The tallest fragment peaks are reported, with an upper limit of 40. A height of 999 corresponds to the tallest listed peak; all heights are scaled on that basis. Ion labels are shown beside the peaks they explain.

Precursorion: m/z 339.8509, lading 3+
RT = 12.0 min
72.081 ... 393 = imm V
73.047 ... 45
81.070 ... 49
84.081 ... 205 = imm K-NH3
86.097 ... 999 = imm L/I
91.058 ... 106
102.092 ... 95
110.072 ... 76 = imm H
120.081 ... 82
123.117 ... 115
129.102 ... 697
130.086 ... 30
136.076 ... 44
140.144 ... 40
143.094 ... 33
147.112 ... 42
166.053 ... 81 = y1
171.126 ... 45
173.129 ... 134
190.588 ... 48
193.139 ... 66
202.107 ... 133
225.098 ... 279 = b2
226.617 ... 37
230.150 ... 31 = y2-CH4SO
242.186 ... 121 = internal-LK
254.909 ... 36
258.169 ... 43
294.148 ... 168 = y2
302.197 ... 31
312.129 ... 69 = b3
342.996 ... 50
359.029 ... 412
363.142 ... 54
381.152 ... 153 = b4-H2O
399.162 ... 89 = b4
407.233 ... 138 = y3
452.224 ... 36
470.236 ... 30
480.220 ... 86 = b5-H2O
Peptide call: SHSSVILKM(+15.99) - very strong
Formula: C43H76N12O14S; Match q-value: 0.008; Species: Homo sapiens; Measured neutral mass: 1016.531 Da; Stretches of unproven order: S1-H2, V5-I6

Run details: The sample material stems from Homo sapiens. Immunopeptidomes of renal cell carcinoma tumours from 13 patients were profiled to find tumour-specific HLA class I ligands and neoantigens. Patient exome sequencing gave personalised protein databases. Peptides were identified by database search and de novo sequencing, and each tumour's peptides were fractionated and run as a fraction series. Sample conditions: material: kidney tumour tissue; clinical group: renal cell carcinoma; extract: HLA class I immunopeptides (W6/32 immunoprecipitation); fraction: 2. The peptides went into the measurement without being digested by a protease. Run on Q Exactive HF.